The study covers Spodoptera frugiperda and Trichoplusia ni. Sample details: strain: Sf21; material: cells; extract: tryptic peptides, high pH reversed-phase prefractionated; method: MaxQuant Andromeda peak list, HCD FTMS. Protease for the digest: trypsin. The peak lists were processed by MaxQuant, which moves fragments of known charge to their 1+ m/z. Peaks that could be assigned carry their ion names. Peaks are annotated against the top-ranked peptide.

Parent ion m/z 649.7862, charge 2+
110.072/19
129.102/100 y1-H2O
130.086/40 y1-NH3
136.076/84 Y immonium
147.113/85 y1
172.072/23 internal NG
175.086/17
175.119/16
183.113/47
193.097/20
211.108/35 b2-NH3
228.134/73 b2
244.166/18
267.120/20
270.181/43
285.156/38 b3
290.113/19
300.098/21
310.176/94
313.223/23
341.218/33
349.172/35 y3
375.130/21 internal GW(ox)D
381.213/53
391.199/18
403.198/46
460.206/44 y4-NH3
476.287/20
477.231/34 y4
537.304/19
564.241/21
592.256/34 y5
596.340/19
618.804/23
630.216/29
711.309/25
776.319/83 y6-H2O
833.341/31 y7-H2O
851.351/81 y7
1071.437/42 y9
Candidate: LNGYGW(ox)DQSDK, favoured
Observed mass: 1297.558 Da